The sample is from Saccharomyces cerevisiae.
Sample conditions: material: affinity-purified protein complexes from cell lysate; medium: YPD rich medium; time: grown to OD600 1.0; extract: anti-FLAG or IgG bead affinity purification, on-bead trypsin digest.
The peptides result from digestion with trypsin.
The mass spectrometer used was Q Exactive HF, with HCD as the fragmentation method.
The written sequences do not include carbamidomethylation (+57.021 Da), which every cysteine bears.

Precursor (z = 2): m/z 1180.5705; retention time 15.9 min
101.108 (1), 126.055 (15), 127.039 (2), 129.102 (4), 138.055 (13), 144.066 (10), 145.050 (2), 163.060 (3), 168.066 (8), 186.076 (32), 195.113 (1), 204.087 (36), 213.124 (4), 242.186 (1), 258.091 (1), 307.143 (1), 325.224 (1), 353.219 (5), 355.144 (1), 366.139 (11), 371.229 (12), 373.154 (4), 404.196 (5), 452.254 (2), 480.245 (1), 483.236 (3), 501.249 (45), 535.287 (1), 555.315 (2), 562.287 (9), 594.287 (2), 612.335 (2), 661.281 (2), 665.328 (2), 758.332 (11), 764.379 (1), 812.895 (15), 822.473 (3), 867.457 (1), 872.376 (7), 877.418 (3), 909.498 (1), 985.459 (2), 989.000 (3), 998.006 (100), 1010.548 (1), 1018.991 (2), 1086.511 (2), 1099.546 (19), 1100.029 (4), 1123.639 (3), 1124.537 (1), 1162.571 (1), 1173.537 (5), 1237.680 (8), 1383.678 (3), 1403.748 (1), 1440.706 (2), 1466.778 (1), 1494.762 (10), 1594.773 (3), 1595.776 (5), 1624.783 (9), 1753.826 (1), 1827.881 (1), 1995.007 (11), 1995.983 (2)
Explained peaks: [(307.143, "y2 +CK"), (404.196, "y3 +P"), (501.249, "y4 +P"), (661.281, "y5 +C"), (758.332, "y6 +P"), (872.376, "y7 +N"), (985.459, "y8 +I"), (1086.511, "y9 +T"), (1173.537, "y10 +S"), (1383.678, "y12 +PI"), (1440.706, "y13 +G"), (1624.783, "y15 +PS"), (812.895, "y15^2"), (1753.826, "y16 +E"), (877.418, "y16^2"), (242.186, "b2 +KL"), (371.229, "b3 +E"), (555.315, "b5 +PS"), (612.335, "b6 +G"), (822.473, "b8 +PI"), (909.498, "b9 +S"), (1010.548, "b10 +T"), (1123.639, "b11 +I"), (1237.680, "b12 +N"), (1494.762, "b14 +PC"), (129.102, "y1-H2O"), (483.236, "y4-H2O"), (353.219, "b3-H2O"), (101.108, "a1"), (138.055, "ox HexNAc fragment"), (144.066, "ox HexNAc fragment"), (168.066, "ox HexNAc-2H2O"), (186.076, "ox HexNAc-H2O"), (204.087, "ox HexNAc"), (366.139, "ox HexHexNAc"), (998.006, "Y0^2"), (1099.546, "Y1^2"), (1995.007, "Y0"), (195.113, "internal PP"), (258.091, "internal PC"), (355.144, "internal PCP"), (452.254, "internal PSGPI")]
Proposed peptide: KLEPSGPISTINPCPPCK with O-linked sugar of composition HexNAc1Hex1 (+365.132 Da) (unlocalised), probability 90%
Neutral mass: 2359.126 Da